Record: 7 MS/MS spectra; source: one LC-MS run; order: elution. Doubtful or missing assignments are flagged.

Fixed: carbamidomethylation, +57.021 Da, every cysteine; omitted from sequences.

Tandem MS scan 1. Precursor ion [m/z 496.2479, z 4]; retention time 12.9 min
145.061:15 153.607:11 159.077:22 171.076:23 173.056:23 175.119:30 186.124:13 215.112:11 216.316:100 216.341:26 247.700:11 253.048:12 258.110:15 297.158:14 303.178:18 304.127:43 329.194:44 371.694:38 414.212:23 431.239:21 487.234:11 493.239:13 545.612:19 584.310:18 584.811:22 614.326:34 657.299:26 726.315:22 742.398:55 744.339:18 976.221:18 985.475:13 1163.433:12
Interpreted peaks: 175.119 y1, 215.112 y2-NH3, 258.110 internal AGE, 297.158 internal PAQ, 329.194 y3, 414.212 b4, 584.310 y11(2+), 584.811 y11(2+) M+1, 614.326 y6, 657.299 b6, 726.315 b7-H2O, 744.339 b7
Top candidate: RAGEQDSAPAQEKPTSPGR
Confidence: 90%
Elemental formula: C80H132N28O31
Mass error: +0.6 ppm
Protein's organism: Bos taurus

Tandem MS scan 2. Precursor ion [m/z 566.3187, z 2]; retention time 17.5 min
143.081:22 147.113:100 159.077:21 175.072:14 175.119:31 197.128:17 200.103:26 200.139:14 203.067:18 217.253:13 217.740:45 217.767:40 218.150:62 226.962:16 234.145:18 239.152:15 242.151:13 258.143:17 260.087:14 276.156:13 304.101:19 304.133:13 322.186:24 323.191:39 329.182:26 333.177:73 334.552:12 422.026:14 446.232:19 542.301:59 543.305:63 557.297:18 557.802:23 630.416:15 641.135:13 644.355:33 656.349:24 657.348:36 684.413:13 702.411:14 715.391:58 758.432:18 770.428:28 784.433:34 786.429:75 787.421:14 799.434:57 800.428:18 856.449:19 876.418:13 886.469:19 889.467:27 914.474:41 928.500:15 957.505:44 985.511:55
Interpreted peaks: 147.113 y1, 200.139 y2-H2O, 218.150 y2, 329.182 y3-NH3, 557.802 prec-NH3(2+), 644.355 b5, 715.391 b6, 758.432 a7, 786.429 b7
Top candidate: RCTLLAAQAK
Confidence: 90%
Elemental formula: C47H86N16O14S
Mass error: -0.1 ppm
Protein's organism: Bos taurus

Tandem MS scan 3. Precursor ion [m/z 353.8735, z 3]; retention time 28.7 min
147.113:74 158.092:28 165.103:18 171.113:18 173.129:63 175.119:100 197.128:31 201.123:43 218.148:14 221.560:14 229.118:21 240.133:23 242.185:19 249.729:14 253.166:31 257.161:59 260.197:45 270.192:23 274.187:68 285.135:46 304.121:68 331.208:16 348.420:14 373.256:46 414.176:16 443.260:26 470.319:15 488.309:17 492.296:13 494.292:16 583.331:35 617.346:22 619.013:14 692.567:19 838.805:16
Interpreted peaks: 147.113 y1, 240.133 b2-NH3, 242.185 y2-H2O, 257.161 b2, 260.197 y2, 443.260 b4, 488.309 y4, 617.346 y5
Top candidate: KQSVEDILK
Confidence: 85%
Elemental formula: C46H82N12O16
Mass error: +1.4 ppm
Protein's organism: Bos taurus

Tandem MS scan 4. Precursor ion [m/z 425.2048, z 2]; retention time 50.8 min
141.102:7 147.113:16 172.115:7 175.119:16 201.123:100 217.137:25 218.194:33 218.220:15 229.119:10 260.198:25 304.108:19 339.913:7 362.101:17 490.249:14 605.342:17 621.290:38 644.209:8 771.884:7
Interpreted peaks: 147.113 y1, 201.123 a2, 229.119 b2, 260.198 y2, 362.101 internal MDD, 490.249 y4, 621.290 y5
Top candidate: DLMDDLK
Confidence: 70%

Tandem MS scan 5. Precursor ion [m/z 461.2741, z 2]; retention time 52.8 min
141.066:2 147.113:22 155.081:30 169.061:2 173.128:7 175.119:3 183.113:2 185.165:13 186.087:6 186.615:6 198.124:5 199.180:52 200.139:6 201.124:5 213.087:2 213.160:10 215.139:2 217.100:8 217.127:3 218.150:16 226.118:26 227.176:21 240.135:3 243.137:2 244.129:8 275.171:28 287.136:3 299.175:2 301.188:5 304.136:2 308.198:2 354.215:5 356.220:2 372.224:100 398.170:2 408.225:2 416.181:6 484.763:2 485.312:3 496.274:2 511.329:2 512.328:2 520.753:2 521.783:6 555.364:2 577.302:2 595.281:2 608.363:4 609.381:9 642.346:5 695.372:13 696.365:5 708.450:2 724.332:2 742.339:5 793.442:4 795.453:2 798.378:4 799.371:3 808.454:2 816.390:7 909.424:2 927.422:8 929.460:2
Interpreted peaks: 147.113 y1, 199.180 a2, 227.176 b2, 408.225 y4, 695.372 y7, 808.454 y8
Top candidate: LLSSLGGFK
Confidence: 50%

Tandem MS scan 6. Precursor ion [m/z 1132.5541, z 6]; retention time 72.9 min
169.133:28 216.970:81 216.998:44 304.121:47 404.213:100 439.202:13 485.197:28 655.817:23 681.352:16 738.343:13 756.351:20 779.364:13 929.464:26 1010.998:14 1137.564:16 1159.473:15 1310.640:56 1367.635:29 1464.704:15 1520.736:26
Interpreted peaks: -
Top candidate: no confident match

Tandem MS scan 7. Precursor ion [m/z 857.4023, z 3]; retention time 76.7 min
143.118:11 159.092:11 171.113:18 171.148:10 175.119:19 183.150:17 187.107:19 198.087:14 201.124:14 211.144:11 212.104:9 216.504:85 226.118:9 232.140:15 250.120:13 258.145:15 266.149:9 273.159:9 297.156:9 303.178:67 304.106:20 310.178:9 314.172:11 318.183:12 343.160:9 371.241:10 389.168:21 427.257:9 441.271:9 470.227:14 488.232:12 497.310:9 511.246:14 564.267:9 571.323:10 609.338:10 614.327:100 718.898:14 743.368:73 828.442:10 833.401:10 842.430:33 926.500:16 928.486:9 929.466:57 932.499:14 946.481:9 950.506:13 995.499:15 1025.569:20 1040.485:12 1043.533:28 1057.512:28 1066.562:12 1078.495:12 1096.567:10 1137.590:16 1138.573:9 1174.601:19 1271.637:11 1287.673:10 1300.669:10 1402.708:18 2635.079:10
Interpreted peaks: -
Top candidate: no reliable match
Part of the spectrum fits: DSGPLSDPITGKPYVPLSEAEELR (3+, m/z 857.44): 175.119 y1, 470.227 b5, 833.401 y7, 946.481 y8, 1040.485 b11, 1043.533 y9

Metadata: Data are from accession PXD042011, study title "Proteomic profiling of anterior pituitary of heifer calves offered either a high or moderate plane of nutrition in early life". Organism: Bos taurus. Recorded for this sample: material: anterior pituitary; time: 21 weeks of age. Digested with trypsin. Instrument and fragmentation method: Q Exactive HF, HCD.